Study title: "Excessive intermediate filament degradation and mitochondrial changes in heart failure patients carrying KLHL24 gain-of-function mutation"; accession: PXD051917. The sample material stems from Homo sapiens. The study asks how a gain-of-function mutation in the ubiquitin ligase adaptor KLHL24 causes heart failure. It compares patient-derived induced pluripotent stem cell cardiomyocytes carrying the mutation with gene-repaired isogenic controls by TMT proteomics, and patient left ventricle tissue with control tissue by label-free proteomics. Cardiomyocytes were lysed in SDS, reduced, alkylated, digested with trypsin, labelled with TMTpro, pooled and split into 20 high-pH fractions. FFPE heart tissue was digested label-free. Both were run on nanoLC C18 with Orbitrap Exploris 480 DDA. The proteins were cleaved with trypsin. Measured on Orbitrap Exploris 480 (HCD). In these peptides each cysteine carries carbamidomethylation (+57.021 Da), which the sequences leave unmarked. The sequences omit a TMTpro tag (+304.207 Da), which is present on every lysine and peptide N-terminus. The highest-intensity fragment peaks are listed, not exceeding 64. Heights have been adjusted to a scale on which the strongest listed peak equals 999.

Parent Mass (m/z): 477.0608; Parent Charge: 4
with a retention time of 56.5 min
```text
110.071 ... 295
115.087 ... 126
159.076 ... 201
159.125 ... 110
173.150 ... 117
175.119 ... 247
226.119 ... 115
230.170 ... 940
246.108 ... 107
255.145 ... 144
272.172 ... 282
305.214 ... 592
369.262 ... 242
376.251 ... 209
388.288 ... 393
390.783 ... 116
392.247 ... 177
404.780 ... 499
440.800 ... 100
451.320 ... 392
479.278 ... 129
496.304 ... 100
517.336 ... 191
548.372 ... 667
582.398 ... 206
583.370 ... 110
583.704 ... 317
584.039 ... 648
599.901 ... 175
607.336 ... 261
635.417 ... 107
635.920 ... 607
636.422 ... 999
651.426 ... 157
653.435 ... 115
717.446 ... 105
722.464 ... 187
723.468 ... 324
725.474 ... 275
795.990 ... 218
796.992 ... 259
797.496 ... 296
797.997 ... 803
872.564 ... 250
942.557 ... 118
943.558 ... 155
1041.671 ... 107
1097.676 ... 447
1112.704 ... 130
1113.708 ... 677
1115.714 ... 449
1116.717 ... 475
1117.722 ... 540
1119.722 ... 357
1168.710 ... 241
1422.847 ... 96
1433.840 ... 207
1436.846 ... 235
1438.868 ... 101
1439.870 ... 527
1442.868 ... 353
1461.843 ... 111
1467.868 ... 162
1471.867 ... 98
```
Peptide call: KAPQPAKPR (confidence 99%)
Formula: C68[13C]21H152N18[15N]6O20 | Theoretical neutral mass: 1904.2141 Da | Error: -0.0 ppm | Matched intensity: 18% | Bonds covered: 5 of 8 | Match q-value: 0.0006 | Taxon: Homo sapiens | Observed mass: 1904.214 Da | Order taken from the database: P3-Q4, P5-K7
Assignments: 175.119 (y1) | 255.145 (y2-NH3) | 272.172 (y2) | 305.214 (intact tag) | 369.262 (b1^2+) | 404.780 (b2^2+) | 517.336 (b4^2+) | 872.564 (y5) | 1097.676 (y7) | 1112.704 (b5-H2O) | 1168.710 (y8)